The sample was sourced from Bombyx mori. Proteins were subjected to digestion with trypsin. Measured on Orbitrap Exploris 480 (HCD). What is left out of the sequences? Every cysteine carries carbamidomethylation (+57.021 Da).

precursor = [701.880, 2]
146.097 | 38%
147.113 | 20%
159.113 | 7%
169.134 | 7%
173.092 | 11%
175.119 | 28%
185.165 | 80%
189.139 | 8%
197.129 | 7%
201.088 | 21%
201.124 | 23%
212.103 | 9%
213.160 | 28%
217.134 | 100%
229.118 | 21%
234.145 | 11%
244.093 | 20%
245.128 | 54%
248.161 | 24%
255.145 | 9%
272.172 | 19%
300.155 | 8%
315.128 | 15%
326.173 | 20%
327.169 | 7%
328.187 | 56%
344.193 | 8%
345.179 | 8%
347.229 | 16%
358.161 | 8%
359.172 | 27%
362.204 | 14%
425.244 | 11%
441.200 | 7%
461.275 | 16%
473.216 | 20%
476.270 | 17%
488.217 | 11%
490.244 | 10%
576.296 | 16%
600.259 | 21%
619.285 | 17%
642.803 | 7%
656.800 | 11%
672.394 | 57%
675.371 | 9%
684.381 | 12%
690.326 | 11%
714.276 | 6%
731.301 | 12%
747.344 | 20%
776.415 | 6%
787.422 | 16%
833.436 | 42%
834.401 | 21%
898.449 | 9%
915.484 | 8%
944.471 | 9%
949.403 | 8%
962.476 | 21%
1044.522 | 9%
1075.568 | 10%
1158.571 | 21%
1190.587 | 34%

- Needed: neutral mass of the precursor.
  1401.745 Da, which is the difference m/z − 1.00728 multiplied by 2.

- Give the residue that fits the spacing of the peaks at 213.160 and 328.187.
  Subtraction gives 115.027, which matches the residue mass of aspartate (D) (115.027).

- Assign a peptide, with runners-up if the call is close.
  1. VIDLEGTVDVQSK (confidence 90%)

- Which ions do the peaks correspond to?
    147.113 y1
  234.145 y2
  362.204 y3
  461.275 y4
  576.296 y5
  675.371 y6
  776.415 y7
  833.436 y8
  962.476 y9
  1075.568 y10
  1190.587 y11
  213.160 b2
  328.187 b3
  344.193 y3-H2O
  345.179 y3-NH3
  944.471 y9-H2O
  185.165 a2
  300.155 int(LEG)
  358.161 int(DLE)

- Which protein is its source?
  Apolipophorins (A0A8R2AHC4), residues 2279 to 2291 (not unique: other genes encoding it, 2).

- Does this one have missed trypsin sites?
  No.

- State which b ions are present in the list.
  b2 and b3.